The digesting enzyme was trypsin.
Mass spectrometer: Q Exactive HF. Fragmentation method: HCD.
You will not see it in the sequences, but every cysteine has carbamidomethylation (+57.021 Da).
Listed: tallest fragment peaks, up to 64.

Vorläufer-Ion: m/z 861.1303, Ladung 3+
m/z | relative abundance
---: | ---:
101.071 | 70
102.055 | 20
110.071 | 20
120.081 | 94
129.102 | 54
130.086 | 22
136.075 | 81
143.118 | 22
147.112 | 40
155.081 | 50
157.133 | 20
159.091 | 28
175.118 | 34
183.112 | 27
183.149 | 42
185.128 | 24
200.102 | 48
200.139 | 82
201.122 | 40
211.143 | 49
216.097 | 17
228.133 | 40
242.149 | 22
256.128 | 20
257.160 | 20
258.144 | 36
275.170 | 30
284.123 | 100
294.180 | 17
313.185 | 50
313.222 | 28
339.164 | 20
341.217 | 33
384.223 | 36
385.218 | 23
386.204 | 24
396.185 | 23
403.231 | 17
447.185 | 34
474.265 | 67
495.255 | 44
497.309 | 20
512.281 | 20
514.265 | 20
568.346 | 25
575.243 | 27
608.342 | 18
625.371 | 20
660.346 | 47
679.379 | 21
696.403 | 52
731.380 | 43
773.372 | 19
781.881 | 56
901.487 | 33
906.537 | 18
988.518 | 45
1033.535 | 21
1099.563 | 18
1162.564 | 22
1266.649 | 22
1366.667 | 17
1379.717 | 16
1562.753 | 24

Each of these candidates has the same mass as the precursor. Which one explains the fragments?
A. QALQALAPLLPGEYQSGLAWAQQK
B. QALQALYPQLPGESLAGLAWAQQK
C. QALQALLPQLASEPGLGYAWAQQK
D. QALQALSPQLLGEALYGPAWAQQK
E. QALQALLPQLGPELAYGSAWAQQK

Candidate A.

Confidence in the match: 98%
Peak annotations: internal-PGE = 284.123; imm Y = 136.075; a1 = 101.071; y4 = 474.265; y14 2+ = 781.881; y1-H2O = 129.102; b7 = 696.403; internal-PG = 155.081; b3 = 313.185; internal-PL = 211.143; b2 = 200.102; y5 = 660.346; y9 = 988.518; b5-NH3 = 495.255; y6 = 731.380; internal-PL-CO = 183.149; y1 = 147.112; internal-ALQA = 384.223; y2-NH3 = 258.144; internal-PGEY = 447.185; y8 = 901.487; y2 = 275.170; imm W = 159.091; internal-PGEYQ = 575.243; internal-AL = 185.128; y3-NH3 = 386.204; y14 = 1562.753; y3-H2O = 385.218; internal-LQ = 242.149; y1-NH3 = 130.086; b7-NH3 = 679.379; b6 = 625.371; b5 = 512.281; y2-H2O = 257.160; imm E = 102.055; internal-AL-CO = 157.133; y14-NH3 2+ = 773.372; b6-NH3 = 608.342; b9 = 906.537; internal-QS = 216.097; y3 = 403.231